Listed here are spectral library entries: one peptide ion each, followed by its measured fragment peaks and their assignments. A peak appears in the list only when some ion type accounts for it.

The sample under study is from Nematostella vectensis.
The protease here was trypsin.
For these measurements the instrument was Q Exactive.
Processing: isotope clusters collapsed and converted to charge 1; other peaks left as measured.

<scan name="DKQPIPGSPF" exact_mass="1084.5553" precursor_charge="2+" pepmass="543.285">
<m_z>84.045 84.081 86.097 88.040 101.071 120.081 224.103 226.119 227.102 242.113 244.129 245.128 263.139 332.161 350.171 354.177 372.187 486.235 504.244 564.314 582.323 823.430</m_z>
<relInt>67 221 1000 61 52 334 26 85 29 71 90 48 968 93 81 56 90 30 333 67 117 69</relInt>
<assignment>"Q-NH3 immonium" "K-NH3 immonium" "L/I immonium" "a1+" "Q immonium" "F immonium" "internal PGS-H2O" "b2-H2O+" "b2-NH3+" "internal PGS" "b2+" "y2-H2O+" "y2+" "y3-H2O+" "y3+" "b3-H2O+" "b3+" "y5-H2O+" "y5+" "b5-H2O+" "b5+" "b8+"</assignment>
</scan>
Certainty: 0.99

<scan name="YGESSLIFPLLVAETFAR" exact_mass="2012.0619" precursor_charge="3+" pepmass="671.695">
<m_z>175.119 183.150 185.164 211.144 213.160 221.090 245.129 246.158 393.226 494.271 623.311 694.353 750.374 793.419 879.431 897.432 906.504 1019.586 1107.575 1116.640</m_z>
<relInt>187 228 44 176 51 57 40 36 52 203 564 1000 55 820 43 201 368 40 84 304</relInt>
<assignment>"y1+" "internal PL-CO" "internal LV-CO" "internal PL" "internal LV" "b2+" "internal FP" "y2+" "y3+" "y4+" "y5+" "y6+" "b7+" "y7+" "b8-H2O+" "b8+" "y8+" "y9+" "b10+" "y10+"</assignment>
</scan>
Certainty: 0.99

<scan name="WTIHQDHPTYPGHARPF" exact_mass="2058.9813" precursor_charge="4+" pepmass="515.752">
<m_z>159.092 171.113 181.097 199.108 251.150 253.095 260.140 263.138 270.124 381.152 490.277 518.209 625.311 627.336 684.356 764.335 781.410 830.392 901.388 944.474 1099.499 1142.572 1261.577 1416.628 1659.783 1772.856</m_z>
<relInt>440 52 77 46 40 22 45 54 26 52 318 58 23 297 123 156 1000 55 39 299 44 475 59 57 211 65</relInt>
<assignment>"W immonium" "internal PT-CO" "internal PT-H2O" "internal PT" "internal IH" "internal DH" "a2+" "y2+" "b2-H2O+" "internal HQD" "y4+" "internal HQDH" "y16+++" "y5+" "y6+" "b6-NH3+" "y7+" "y14++" "b7-NH3+" "y8+" "b9-NH3+" "y10+" "b10-H2O+" "b12-NH3+" "y14+" "y15+"</assignment>
</scan>
Certainty: 0.99

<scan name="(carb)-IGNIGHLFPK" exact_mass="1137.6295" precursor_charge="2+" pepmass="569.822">
<m_z>84.081 86.097 87.056 110.072 120.081 129.102 130.086 143.118 147.113 157.097 171.113 172.072 195.088 200.139 214.119 226.155 228.135 244.166 285.156 308.172 328.160 391.234 455.238 504.318 618.306 635.327 641.374 698.400 748.407 811.481 895.476 925.525 982.546</m_z>
<relInt>172 1000 66 155 178 898 54 39 132 289 81 62 32 67 81 87 39 430 138 103 93 147 101 40 32 69 41 325 46 143 52 51 470</relInt>
<assignment>"K-NH3 immonium" "L/I immonium" "N immonium" "H immonium" "F immonium" "a1+" "y1-NH3+" "internal IG-CO" "y1+" "b1+" "internal IG" "internal GN" "internal GH" "internal NI-CO" "b2+" "y2-H2O+" "internal NI" "y2+" "internal GNI" "internal IGH" "b3+" "y3+" "internal GHLF" "y4+" "b6-NH3+" "b6+" "y5+" "y6+" "b7+" "y7+" "b8+" "y8+" "y9+"</assignment>
</scan>
Certainty: 0.85

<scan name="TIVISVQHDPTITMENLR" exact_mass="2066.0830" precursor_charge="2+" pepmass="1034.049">
<m_z>175.119 187.143 201.123 213.159 215.139 253.092 314.208 402.246 427.291 496.315 514.326 595.380 763.372 877.444 993.535 1074.559 1189.588 1326.648 1436.698 1437.683 1454.706 1553.773 1640.804 1852.953</m_z>
<relInt>81 119 25 29 260 64 344 51 110 46 55 67 110 60 269 1000 343 506 107 26 326 107 485 205</relInt>
<assignment>"y1+" "a2+" "internal IS" "internal IV" "b2+" "internal HD" "b3+" "y3+" "b4+" "b5-H2O+" "b5+" "b6-H2O+" "y6+" "y15++" "b9+" "y9+" "y10+" "y11+" "y12-H2O+" "y12-NH3+" "y12+" "y13+" "y14+" "y16+"</assignment>
</scan>
Certainty: 0.99

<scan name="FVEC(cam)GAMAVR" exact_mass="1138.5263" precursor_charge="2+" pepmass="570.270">
<m_z>84.045 101.071 102.055 104.053 120.081 129.066 143.118 171.113 175.119 201.123 219.149 229.118 247.144 272.070 274.187 290.080 345.224 376.186 382.681 476.266 547.304 604.325 764.352 875.383 893.395 992.461</m_z>
<relInt>39 71 45 21 799 60 218 81 132 29 1000 33 325 38 48 27 123 41 40 137 67 313 383 84 810 42</relInt>
<assignment>"E-H2O immonium" "internal GA-CO" "E immonium" "M immonium" "F immonium" "internal GA" "internal AV-CO" "internal AV" "y1+" "internal VE-CO" "a2+" "internal VE" "b2+" "internal EC(cam)-H2O" "y2+" "internal EC(cam)" "y3+" "b3+" "y7++" "y4+" "y5+" "y6+" "y7+" "y8-H2O+" "y8+" "y9+"</assignment>
</scan>
Certainty: 0.99